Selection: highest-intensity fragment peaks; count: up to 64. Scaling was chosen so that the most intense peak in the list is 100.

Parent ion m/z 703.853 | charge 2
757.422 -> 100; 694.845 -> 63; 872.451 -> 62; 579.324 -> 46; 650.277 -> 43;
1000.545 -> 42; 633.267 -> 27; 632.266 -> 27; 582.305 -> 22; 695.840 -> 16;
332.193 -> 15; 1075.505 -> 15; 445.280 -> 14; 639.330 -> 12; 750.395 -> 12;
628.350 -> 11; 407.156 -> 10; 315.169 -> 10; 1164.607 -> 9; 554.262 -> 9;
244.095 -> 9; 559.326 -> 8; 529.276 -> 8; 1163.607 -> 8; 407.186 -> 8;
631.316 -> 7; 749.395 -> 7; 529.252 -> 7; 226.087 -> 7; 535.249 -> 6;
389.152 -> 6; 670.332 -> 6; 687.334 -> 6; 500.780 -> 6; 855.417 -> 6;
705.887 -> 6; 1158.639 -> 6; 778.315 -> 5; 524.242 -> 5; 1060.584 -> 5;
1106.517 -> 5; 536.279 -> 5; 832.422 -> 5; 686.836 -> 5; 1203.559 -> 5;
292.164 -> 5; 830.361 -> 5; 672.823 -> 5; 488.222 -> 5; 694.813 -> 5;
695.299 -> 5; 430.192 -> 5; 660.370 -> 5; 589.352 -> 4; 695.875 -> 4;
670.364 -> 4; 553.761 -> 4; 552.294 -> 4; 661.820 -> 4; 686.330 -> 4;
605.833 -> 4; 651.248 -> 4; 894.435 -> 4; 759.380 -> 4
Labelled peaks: 332.193 y3 +QGK, 445.280 y4 +L, 559.326 y5 +N, 660.370 y6 +T, 757.422 y7 +P, 872.451 y8 +D, 1000.545 y9 +K, 500.780 y9++, 1163.607 y10 +Y, 582.305 y10++, 639.330 y11++ +N, 244.095 b2 +EN, 407.156 b3 +Y, 535.249 b4 +K, 650.277 b5 +D, 1075.505 b9, 1203.559 b10 +Q, 315.169 y3-NH3, 855.417 y8-NH3, 226.087 b2-H2O, 389.152 b3-H2O, 632.266 b5-H2O, 830.361 b7-H2O, 529.252 b9-H2O++, 694.845 p-H2O++, 292.164 int YK, 1164.607 y10 iso1
Putative peptide: ENYKDPTNLQGK (very strong)
Modified residues: none | Explained intensity: 65% | Bonds covered: 10 of 11 | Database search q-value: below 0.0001 | Source protein: Spectrin alpha chain, non-erythrocytic 1 (SPTAN1, Q13813) | Taxon: Homo sapiens

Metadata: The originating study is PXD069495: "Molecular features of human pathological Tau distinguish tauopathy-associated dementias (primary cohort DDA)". organism=Homo sapiens. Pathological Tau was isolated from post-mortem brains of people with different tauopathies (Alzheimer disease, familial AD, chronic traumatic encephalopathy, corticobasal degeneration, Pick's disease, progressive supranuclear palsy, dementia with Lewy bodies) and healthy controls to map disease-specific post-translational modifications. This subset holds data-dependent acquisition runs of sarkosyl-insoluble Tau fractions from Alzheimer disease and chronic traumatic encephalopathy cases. Cleavage enzyme: trypsin. Spectra from timsTOF Pro.